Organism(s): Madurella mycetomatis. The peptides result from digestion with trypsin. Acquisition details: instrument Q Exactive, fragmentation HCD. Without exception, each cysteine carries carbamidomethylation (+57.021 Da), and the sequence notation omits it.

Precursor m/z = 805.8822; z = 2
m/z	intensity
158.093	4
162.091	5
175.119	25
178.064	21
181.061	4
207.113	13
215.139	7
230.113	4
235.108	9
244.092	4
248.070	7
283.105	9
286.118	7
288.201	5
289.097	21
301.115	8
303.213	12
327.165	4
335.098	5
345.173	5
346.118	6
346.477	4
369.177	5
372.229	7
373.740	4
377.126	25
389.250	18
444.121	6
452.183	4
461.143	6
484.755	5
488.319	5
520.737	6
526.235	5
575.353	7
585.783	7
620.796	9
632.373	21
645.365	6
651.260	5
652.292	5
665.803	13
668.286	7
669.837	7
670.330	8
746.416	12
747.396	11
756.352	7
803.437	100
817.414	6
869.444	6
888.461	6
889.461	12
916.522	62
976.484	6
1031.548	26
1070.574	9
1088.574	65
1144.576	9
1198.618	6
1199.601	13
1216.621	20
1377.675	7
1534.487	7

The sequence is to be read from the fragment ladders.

The neutral mass calculated from the precursor m/z 805.8822 and charge 2+ is 1609.750 Da.

y series, C-terminal residue first, counted from water plus a proton (19.018):
y1 175.119: +156.101 = R
y2 288.201: +113.082 = L/I
y3 389.250: +101.049 = T
y4 488.319: +99.069 = V
y5 575.353: +87.034 = S
y6 632.373: +57.020 = G
y7 746.416: +114.043 = N
y8 803.437: +57.021 = G
y9 916.522: +113.085 = L/I
y10 1031.548: +115.026 = D
y11 1088.574: +57.026 = G
y12 1216.621: +128.047 = Q
The whole peptide (MH+) lies 394.14 above the last y ion, matching a gap (residues unknown)

So far the sequence reads <394.14>QGDLGNGSVTLR, with masses in place of the unread parts. Each L may be isoleucine.

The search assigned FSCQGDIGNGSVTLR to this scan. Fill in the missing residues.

394.14 Da is FSC[+57.0215], whose residues add up to 394.131.
Calculated mass 1609.752 Da; observed 1609.750 Da.

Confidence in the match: 0.99
Peak labels: [(158.09, "y1-NH3"), (175.12, "y1"), (207.11, "a2"), (215.14, "int(TL)"), (235.11, "b2"), (248.07, "int(SC)"), (288.20, "y2"), (289.10, "int(CQ)"), (301.12, "int(QGD)"), (346.12, "int(CQG)"), (377.13, "b3-H2O"), (389.25, "y3"), (461.14, "int(CQGD)"), (488.32, "y4"), (575.35, "y5"), (632.37, "y6"), (746.42, "y7"), (803.44, "y8"), (916.52, "y9"), (1031.55, "y10"), (1088.57, "y11"), (1198.62, "y12-H2O"), (1199.60, "y12-NH3"), (1216.62, "y12")]